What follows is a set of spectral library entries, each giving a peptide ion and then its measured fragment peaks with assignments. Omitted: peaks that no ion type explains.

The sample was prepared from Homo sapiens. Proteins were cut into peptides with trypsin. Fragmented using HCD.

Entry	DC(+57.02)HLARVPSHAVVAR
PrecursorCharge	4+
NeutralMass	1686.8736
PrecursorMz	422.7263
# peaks
110.07, int 100 imm(H);
143.12, int 16 int. AV-28;
157.13, int 25 int. LA-28;
158.09, int 5 y1-17;
171.11, int 8 int. AV;
175.12, int 27 y1;
185.13, int 14 int. LA;
229.13, int 10 y2-17;
246.16, int 10 y2;
326.70, int 7 y6^2;
345.22, int 49 y3;
377.17, int 7 b6^2;
391.86, int 7 b10^3;
413.12, int 7 b3;
425.93, int 6 y12^3;
426.71, int 7 b7^2;
444.29, int 41 y4;
471.61, int 16 y13^3;
509.75, int 10 b9-18^2;
515.33, int 41 y5;
518.75, int 18 b9^2;
581.84, int 14 y11^2;
587.28, int 7 b10^2;
638.39, int 19 y12^2;
852.42, int 5 b7;
1036.50, int 5 b9
Match probability: 0.99

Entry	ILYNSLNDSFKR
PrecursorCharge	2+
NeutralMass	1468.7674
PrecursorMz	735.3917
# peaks
112.09, int 8 imm(R-17);
120.08, int 22 imm(F);
136.08, int 100 imm(Y);
158.09, int 7 y1-17;
173.13, int 7 int. SL-28;
175.12, int 71 y1;
199.18, int 70 a2;
201.12, int 9 int. SL;
227.18, int 59 b2;
278.12, int 11 int. YN;
303.21, int 9 y2;
537.32, int 12 y4;
540.78, int 8 y9^2;
622.31, int 8 y10^2;
766.38, int 12 y6;
879.47, int 9 y7;
966.50, int 35 y8;
1080.55, int 32 y9;
1243.61, int 36 y10
Match probability: 0.99

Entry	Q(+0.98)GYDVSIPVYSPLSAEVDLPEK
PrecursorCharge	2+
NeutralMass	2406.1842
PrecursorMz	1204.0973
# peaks
136.08, int 37 imm(Y);
187.07, int 8 b2;
187.11, int 6 int. VS;
193.10, int 9 int. GY-28;
221.09, int 5 int. GY;
227.10, int 4 int. PE;
279.10, int 7 int. YD;
332.12, int 10 b3-18;
336.12, int 27 int. GYD;
373.21, int 25 y3;
435.19, int 8 int. GYDV;
447.15, int 39 b4-18;
465.16, int 18 b4;
486.29, int 11 y4;
536.24, int 8 a5;
546.22, int 17 b5-18;
564.23, int 17 b5;
601.33, int 8 y5;
633.25, int 17 b6-18;
651.26, int 12 b6;
736.35, int 11 a7;
746.34, int 39 b7-18;
764.35, int 30 b7;
1197.64, int 17 y11;
1284.67, int 15 y12;
1447.74, int 8 y13;
1448.74, int 8 y13 iso1;
1643.86, int 100 y15
Match probability: 0.99